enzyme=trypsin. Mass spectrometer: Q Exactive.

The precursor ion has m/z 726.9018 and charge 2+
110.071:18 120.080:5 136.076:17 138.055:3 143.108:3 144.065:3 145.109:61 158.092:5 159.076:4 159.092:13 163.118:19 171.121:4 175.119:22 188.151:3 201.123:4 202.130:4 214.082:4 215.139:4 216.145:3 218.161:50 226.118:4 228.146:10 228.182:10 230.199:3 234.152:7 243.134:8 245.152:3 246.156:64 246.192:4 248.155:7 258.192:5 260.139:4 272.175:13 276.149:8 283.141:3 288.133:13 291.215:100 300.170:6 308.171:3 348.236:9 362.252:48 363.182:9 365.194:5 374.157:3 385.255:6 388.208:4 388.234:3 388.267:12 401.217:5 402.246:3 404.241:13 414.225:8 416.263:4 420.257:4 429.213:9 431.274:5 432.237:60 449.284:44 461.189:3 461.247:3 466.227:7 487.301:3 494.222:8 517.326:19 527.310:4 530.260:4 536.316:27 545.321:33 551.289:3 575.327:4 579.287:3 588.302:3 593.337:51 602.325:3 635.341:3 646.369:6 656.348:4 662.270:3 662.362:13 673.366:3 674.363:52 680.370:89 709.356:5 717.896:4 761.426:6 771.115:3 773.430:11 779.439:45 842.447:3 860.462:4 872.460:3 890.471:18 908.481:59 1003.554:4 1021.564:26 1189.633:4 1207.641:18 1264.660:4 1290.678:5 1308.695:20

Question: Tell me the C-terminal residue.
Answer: Lysine, i.e. K.

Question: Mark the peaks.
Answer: 291.215 -> y1 | 362.252 -> y2 | 449.284 -> y3 | 536.316 -> y4 | 593.337 -> y5 | 680.370 -> y6 | 779.439 -> y7 | 908.481 -> y8 | 1021.564 -> y9 | 1207.641 -> y10 | 246.156 -> b1 | 432.237 -> b2 | 545.321 -> b3 | 674.363 -> b4 | 773.430 -> b5 | 860.462 -> b6 | 431.274 -> y3-H2O | 575.327 -> y5-H2O | 662.362 -> y6-H2O | 761.426 -> y7-H2O | 890.471 -> y8-H2O | 1003.554 -> y9-H2O | 1189.633 -> y10-H2O | 414.225 -> b2-H2O | 527.310 -> b3-H2O | 656.348 -> b4-H2O | 842.447 -> b6-H2O | 218.161 -> a1 | 404.241 -> a2 | 517.326 -> a3 | 646.369 -> a4 | 717.896 -> precursor-H2O(2+) | 159.076 -> SA internal | 215.139 -> IE-CO internal | 243.134 -> IE internal | 272.175 -> WI-CO internal | 300.170 -> WI internal | 429.213 -> WIE internal | 159.092 -> imm. W | 145.109 -> whole tag

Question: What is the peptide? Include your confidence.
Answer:
1. (+144.10)-TWIEVSGSSAK(+144.10) (confidence 99%)